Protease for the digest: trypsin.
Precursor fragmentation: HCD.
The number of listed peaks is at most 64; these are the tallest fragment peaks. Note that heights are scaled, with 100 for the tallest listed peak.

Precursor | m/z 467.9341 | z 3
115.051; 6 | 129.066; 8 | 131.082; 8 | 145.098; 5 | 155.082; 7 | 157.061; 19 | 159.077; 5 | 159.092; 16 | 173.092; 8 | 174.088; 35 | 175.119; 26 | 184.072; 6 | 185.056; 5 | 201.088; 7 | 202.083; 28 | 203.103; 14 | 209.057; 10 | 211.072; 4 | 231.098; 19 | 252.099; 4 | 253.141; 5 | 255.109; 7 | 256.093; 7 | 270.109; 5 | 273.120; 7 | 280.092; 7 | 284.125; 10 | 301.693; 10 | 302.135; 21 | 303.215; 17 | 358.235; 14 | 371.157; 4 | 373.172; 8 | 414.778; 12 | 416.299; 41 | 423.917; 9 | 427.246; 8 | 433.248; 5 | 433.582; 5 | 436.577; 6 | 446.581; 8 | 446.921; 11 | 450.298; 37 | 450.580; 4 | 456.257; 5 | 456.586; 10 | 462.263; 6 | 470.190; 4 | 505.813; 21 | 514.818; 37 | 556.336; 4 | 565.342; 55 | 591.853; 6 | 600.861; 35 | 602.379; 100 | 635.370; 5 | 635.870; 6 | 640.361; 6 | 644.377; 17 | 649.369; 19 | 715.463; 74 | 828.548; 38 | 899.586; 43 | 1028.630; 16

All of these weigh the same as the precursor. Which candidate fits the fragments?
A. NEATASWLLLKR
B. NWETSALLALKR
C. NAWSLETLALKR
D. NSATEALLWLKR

D
b and y ions matched: 6 for A, 4 for B, 4 for C and 18 for D.

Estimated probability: 99%
Annotation: y1 (175.119), y2 (303.215), y3 (416.299), y4 (602.379), y4²⁺ (301.693), y5 (715.463), y5²⁺ (358.235), y6 (828.548), y6²⁺ (414.778), y7 (899.586), y7²⁺ (450.298), y8 (1028.630), y8²⁺ (514.818), y9²⁺ (565.342), y10²⁺ (600.861), y11²⁺ (644.377), b2 (202.083), b3 (273.120), y8-H2O²⁺ (505.813), y9-H2O²⁺ (556.336), y10-H2O²⁺ (591.853), y11-H2O²⁺ (635.370), y11-NH3²⁺ (635.870), b2-H2O (184.072), b2-NH3 (185.056), b3-H2O (255.109), b3-NH3 (256.093), a2 (174.088), prec-NH3³⁺ (462.263), internal SA-CO (131.082), internal AT-CO (145.098), internal AT-H2O (155.082), internal SA (159.077), internal AT (173.092), internal EA (201.088), internal TE-CO (203.103), internal TE (231.098), internal ATE-H2O (284.125), internal ATE (302.135), internal ATEA (373.172), imm. W (159.092)